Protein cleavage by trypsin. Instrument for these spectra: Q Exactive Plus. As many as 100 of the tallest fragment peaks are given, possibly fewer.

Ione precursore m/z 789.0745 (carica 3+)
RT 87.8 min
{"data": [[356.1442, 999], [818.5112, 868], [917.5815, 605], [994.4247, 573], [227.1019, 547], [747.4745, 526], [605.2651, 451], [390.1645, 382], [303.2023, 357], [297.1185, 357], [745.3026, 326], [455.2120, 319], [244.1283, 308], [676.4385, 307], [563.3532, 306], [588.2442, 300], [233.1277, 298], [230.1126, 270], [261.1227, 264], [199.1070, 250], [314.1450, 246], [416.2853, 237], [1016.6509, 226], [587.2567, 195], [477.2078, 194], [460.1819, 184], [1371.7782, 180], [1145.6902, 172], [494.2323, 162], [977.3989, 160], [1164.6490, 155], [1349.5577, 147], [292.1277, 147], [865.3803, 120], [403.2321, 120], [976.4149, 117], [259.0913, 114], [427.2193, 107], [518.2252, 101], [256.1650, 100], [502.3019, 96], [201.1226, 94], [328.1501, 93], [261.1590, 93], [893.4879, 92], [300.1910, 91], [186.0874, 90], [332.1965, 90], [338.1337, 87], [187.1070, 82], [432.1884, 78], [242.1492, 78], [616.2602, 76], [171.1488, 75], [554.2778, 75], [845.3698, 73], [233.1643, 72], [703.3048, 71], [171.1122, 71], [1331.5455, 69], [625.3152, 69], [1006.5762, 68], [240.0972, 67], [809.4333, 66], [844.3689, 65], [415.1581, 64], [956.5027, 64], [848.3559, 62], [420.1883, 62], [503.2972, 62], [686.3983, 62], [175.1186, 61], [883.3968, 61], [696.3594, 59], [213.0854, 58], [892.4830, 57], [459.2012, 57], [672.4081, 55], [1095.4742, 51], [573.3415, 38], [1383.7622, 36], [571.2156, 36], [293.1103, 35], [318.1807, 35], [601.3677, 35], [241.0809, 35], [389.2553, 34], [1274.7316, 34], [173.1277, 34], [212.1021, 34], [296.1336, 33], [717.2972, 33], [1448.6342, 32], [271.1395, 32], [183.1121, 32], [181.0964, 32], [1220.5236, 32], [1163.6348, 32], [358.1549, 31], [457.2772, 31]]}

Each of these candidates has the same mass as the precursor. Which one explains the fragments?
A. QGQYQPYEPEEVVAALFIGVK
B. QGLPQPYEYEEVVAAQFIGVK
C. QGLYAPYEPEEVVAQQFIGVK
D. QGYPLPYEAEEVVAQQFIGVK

Option A: QGQYQPYEPEEVVAALFIGVK. Match counts for b and y ions: 21 for A, 4 for B, 4 for C and 4 for D.

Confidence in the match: very strong, 99%
Fragment annotation: y3 (303.2023), y4 (416.2853), y5 (563.3532), y6 (676.4385), y7 (747.4745), y8 (818.5112), y9 (917.5815), y10 (1016.6509), y11 (1145.6902), y12 (1274.7316), y13 (1371.7782), y13 2+ (686.3983), b2 (186.0874), b3 (314.1450), b4 (477.2078), b5 (605.2651), b7 (865.3803), b8 (994.4247), b10 (1220.5236), b11 (1349.5577), b12 (1448.6342), b3-H2O (296.1336), b3-NH3 (297.1185), b4-H2O (459.2012), b4-NH3 (460.1819), b5-H2O (587.2567), b5-NH3 (588.2442), b7-NH3 (848.3559), b8-H2O (976.4149), b8-NH3 (977.3989), b11-H2O (1331.5455), internal VA (171.1122), internal EP-CO (199.1070), internal EP (227.1019), internal PY-CO (233.1277), internal LF-CO (233.1643), internal EE-H2O (241.0809), internal VAA (242.1492), internal AAL (256.1650), internal EE (259.0913), internal PY (261.1227), internal LF (261.1590), internal QY (292.1277), internal YE (293.1103), internal FIG (318.1807), internal ALF (332.1965), internal EPE-H2O (338.1337), internal EPE (356.1442), internal PYE (390.1645), internal AALF (403.2321), internal QYQ (420.1883), internal PEEV (455.2120), internal QPYE (518.2252), internal PEEVV (554.2778), internal PYEPE (616.2602), internal PEEVVA (625.3152), internal PYEPEE (745.3026)